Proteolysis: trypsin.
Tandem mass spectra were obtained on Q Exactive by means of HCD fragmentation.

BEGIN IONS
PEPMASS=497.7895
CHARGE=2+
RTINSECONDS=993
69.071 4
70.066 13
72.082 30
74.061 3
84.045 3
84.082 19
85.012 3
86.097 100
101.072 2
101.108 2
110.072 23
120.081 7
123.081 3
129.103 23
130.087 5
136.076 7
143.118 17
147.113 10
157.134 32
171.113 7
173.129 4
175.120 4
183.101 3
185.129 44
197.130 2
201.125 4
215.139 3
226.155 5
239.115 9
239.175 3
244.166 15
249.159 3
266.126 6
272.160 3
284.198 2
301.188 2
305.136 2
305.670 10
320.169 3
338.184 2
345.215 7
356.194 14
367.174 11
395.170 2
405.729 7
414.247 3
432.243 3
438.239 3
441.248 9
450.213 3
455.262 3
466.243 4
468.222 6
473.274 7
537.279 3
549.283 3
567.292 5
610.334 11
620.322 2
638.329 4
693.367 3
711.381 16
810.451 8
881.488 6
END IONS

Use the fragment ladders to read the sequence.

Neutral precursor mass: 993.564 Da, from m/z 497.7895 at charge 2+.

y series, C-terminal residue first, counted from water plus a proton (19.018):
y1 147.113: +128.095 = K
y2 244.166: +97.053 = P
y3 345.215: +101.049 = T
y4 473.274: +128.059 = Q
y5 610.334: +137.060 = H
y6 711.381: +101.047 = T
y7 810.451: +99.070 = V
y8 881.488: +71.037 = A
Remainder from the last y ion to MH+: 113.08 = L/I

b series read N-terminus first; origin at a proton (1.007):
b2 185.129: +184.122 = a gap consistent with A + L/I
b3 284.198: +99.069 = V

It matches IAVTHQTPK, which is 993.561 Da by calculation. Note that the steps do not separate L from I.

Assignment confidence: firm, 99%
Annotated peaks: P immonium at 70.07 | V immonium at 72.08 | T immonium at 74.06 | Q-NH3 immonium at 84.05 | K-NH3 immonium at 84.08 | L/I immonium at 86.10 | Q immonium at 101.07 | K immonium at 101.11 | H immonium at 110.07 | y1-H2O at 129.10 | y1-NH3 at 130.09 | int(AV-CO) at 143.12 | y1 at 147.11 | a2 at 157.13 | int(AV) at 171.11 | int(VT-CO) at 173.13 | b2 at 185.13 | int(VT) at 201.13 | y2-H2O at 226.16 | int(TH) at 239.12 | y2 at 244.17 | int(HQ) at 266.13 | int(AVT) at 272.16 | b3 at 284.20 | y5^2 at 305.67 | int(VTH) at 338.18 | y3 at 345.22 | y6^2 at 356.19 | int(THQ) at 367.17 | y7^2 at 405.73 | y8-H2O^2 at 432.24 | y8^2 at 441.25 | y4-H2O at 455.26 | int(VTHQ) at 466.24 | int(THQT) at 468.22 | y4 at 473.27 | y5 at 610.33 | y6-H2O at 693.37 | y6 at 711.38 | y7 at 810.45 | y8 at 881.49